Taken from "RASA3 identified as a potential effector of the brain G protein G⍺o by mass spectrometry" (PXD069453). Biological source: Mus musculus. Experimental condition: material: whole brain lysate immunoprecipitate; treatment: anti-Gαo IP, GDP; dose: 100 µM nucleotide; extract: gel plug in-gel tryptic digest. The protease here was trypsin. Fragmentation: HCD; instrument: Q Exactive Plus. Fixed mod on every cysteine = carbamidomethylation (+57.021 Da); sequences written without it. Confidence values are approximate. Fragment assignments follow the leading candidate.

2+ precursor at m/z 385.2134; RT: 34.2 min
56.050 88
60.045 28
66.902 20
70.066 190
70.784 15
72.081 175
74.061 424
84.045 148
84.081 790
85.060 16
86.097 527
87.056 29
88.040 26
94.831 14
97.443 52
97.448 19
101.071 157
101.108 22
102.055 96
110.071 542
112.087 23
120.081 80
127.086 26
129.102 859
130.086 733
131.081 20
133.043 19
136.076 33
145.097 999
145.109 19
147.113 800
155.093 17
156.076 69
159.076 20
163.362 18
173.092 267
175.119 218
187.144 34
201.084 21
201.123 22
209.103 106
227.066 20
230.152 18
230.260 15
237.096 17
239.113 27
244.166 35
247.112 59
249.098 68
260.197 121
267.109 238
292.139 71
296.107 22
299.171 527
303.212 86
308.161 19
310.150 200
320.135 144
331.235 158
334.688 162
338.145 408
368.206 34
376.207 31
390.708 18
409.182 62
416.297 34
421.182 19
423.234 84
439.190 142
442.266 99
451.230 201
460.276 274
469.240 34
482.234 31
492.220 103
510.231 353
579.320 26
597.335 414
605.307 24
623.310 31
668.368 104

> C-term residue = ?
Lysine, i.e. K.

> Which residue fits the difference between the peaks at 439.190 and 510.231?
A residue mass of 71.037, that of alanine (A), matches the observed gap of 71.041.

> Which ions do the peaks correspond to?
147.113: y1 +K
260.197: y2 +L
331.235: y3 +A
460.276: y4 +E
597.335: y5 +H
299.171: y5^2
668.368: y6 +A
334.688: y6^2
173.092: b2 +TA
310.150: b3 +H
439.190: b4 +E
510.231: b5 +A
623.310: b6 +L
129.102: y1-H2O
130.086: y1-NH3
442.266: y4-H2O
579.320: y5-H2O
292.139: b3-H2O
421.182: b4-H2O
492.220: b5-H2O
605.307: b6-H2O
74.061: a1
145.097: a2
482.234: a5
376.207: p-H2O^2
209.103: internal AH
239.113: internal HE-CO
249.098: internal HE-H2O
267.109: internal HE
320.135: internal AHE-H2O
338.145: internal AHE
409.182: internal AHEA
451.230: internal HEAL
84.045: imm. E-H2O
84.081: imm. K-NH3
86.097: imm. L/I
101.108: imm. K
102.055: imm. E
110.071: imm. H

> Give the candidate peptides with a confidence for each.
TAHEALK, 99%

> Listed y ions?
y1, y2, y3, y4, y5 and y6.

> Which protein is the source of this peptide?
Calcium/calmodulin-dependent protein kinase type II subunit beta (Camk2b, P28652), residues 262 to 268.